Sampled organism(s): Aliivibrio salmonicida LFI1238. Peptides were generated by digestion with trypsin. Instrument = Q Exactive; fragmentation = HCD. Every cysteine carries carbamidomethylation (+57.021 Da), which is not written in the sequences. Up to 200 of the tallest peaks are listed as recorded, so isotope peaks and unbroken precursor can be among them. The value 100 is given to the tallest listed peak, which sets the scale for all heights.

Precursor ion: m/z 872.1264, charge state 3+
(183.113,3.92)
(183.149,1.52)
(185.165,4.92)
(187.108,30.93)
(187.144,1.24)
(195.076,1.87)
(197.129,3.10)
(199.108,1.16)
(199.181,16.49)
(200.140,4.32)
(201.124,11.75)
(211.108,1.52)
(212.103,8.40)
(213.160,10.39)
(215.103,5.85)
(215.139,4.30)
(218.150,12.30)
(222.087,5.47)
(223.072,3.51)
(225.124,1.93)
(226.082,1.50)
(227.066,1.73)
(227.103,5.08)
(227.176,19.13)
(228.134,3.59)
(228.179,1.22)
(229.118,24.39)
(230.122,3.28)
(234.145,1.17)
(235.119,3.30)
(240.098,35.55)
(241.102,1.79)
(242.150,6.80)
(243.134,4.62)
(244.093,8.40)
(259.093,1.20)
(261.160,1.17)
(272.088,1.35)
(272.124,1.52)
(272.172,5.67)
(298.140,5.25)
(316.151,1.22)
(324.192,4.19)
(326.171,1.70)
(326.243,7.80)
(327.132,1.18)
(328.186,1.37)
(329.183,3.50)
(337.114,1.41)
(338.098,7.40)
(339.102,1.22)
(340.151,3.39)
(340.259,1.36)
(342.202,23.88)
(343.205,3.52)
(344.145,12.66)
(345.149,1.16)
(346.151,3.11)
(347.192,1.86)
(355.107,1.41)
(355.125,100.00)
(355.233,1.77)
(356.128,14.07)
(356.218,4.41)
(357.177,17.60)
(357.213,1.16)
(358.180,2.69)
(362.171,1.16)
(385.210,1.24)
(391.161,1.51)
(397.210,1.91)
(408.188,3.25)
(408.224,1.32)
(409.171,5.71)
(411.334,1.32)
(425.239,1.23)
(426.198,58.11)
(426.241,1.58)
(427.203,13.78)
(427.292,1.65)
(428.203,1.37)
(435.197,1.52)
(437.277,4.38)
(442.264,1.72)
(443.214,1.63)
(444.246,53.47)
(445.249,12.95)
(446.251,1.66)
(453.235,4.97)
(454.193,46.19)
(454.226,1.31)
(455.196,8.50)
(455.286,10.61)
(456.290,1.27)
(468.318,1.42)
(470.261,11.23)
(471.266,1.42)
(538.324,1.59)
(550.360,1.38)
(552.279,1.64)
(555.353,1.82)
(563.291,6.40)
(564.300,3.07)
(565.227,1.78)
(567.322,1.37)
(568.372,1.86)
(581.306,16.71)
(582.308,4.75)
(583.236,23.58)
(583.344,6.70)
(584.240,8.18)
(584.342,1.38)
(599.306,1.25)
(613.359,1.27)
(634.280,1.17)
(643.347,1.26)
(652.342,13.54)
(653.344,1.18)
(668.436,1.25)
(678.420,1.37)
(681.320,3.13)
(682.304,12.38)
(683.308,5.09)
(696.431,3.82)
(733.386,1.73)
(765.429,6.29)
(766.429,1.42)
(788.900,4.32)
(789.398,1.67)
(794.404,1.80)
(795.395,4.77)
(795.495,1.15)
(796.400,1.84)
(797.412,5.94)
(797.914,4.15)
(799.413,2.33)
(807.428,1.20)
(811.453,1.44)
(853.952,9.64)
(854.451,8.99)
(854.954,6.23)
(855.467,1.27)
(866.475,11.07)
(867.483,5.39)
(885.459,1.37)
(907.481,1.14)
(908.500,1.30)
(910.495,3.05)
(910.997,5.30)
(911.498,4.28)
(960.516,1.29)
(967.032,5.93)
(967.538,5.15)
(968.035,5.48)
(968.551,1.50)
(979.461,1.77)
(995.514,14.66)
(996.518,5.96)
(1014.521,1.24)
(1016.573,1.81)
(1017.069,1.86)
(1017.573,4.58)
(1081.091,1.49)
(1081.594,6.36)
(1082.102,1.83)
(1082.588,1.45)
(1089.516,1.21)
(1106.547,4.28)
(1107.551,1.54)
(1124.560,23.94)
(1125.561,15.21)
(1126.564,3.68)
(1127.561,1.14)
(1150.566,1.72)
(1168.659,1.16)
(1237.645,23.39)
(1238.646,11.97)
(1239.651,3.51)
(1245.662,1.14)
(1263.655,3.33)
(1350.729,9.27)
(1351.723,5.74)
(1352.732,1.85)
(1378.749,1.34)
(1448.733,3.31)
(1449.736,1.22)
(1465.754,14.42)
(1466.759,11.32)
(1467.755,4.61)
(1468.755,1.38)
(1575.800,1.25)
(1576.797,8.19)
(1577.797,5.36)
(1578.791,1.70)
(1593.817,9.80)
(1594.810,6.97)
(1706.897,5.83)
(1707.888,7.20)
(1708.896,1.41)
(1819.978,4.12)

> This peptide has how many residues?
A total of 23 residues.

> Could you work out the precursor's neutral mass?
Multiplying (m/z − 1.00728) by 3 gives a neutral mass of 2613.357 Da.

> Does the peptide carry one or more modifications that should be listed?
Yes. Mods: cyclisation to pyroglutamate on the N-terminus.

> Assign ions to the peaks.
218.150 y2 +AK | 347.192 y3 +E | 444.246 y4 +P | 581.306 y5 +H | 652.342 y6 +A | 765.429 y7 +L | 866.475 y8 +T | 995.514 y9 +E | 1124.560 y10 +E | 1237.645 y11 +L | 1350.729 y12 +L | 1465.754 y13 +D | 733.386 y13++ | 1593.817 y14 +Q | 797.412 y14++ | 1706.897 y15 +L | 853.952 y15++ | 1819.978 y16 +L | 910.495 y16++ | 967.032 y17++ +L | 1016.573 y18++ +V | 1081.091 y19++ +E | 240.098 b2 +[-17.0265]-QQ | 355.125 b3 +D | 454.193 b4 +V | 583.236 b5 +E | 682.304 b6 +V | 795.395 b7 +L | 200.140 y2-H2O | 201.124 y2-NH3 | 329.183 y3-H2O | 563.291 y5-H2O | 1106.547 y10-H2O | 1448.733 y13-NH3 | 1575.800 y14-H2O | 1576.797 y14-NH3 | 788.900 y14-NH3++ | 222.087 b2-H2O | 223.072 b2-NH3 | 337.114 b3-H2O | 338.098 b3-NH3 | 565.227 b5-H2O | 212.103 a2 | 327.132 a3 | 426.198 a4 | 185.165 int(VL-CO) | 187.108 int(DV-CO) | 187.144 int(TL-CO) | 197.129 int(TL-H2O) | 199.108 int(PE-CO) | 199.181 int(LL-CO) | 211.108 int(VE-H2O) | 213.160 int(VL) | 215.103 int(DV) | 215.139 int(TL) | 225.124 int(LE-H2O) | 227.103 int(PE) | 227.176 int(LL) | 229.118 int(VE) | 235.119 int(HP) | 242.150 int(LQ) | 243.134 int(LE) | 244.093 int(QD) | 259.093 int(EE) | 298.140 int(PEA) | 324.192 int(EVL-H2O) | 326.243 int(VLL) | 328.186 int(VEV) | 340.259 int(LLL) | 342.202 int(EVL) | 344.145 int(DVE) | 355.233 int(LLQ) | 356.218 int(LLE) | 357.177 int(LQD) | 435.197 int(AHPE) | 443.214 int(DVEV) | 455.286 int(EVLL) | 468.318 int(LLLQ) | 470.261 int(LLQD) | 228.179 int(LL) isotope | 230.122 int(VE) isotope | 241.102 b2 isotope | 339.102 b3-NH3 isotope | 343.205 int(EVL) isotope | 345.149 int(DVE) isotope | 356.128 b3 isotope | 358.180 int(LQD) isotope | 427.203 a4 isotope | 428.203 a4 2nd isotope | 445.249 y4 isotope | 446.251 y4 2nd isotope | 455.196 b4 isotope | 456.290 int(EVLL) isotope | 471.266 int(LLQD) isotope | 582.308 y5 isotope | 584.240 b5 isotope | 653.344 y6 isotope | 683.308 b6 isotope | 766.429 y7 isotope | 789.398 y14-NH3++ isotope | 796.400 b7 isotope | 797.914 y14++ isotope | 854.451 y15++ isotope | 854.954 y15++ 2nd isotope | 867.483 y8 isotope | 910.997 y16++ isotope | 911.498 y16++ 2nd isotope | 967.538 y17++ isotope | 968.035 y17++ 2nd isotope | 996.518 y9 isotope | 1017.069 y18++ isotope | 1107.551 y10-H2O isotope | 1125.561 y10 isotope | 1126.564 y10 2nd isotope | 1127.561 y10 3rd isotope | 1238.646 y11 isotope | 1239.651 y11 2nd isotope | 1351.723 y12 isotope | 1352.732 y12 2nd isotope | 1449.736 y13-NH3 isotope | 1466.759 y13 isotope | 1467.755 y13 2nd isotope | 1468.755 y13 3rd isotope | 1577.797 y14-NH3 isotope | 1578.791 y14-NH3 2nd isotope | 1594.810 y14 isotope | 1707.888 y15 isotope | 1708.896 y15 2nd isotope

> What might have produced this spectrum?
1. [-17.0265]-QQDVEVLLLQDLLEETLAHPEAK | 0.99

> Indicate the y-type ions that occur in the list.
y2, y3, y4, y5, y6, y7, y8, y9, y10, y11, y12, y13, y14, y15, y16, y17, y18 and y19.

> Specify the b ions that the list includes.
b2, b3, b4, b5, b6 and b7.

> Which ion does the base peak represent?
The peak at m/z 355.125 belongs to b3, i.e. the first 3 residues (QQD), charge 1+.

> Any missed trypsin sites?
The peptide contains none.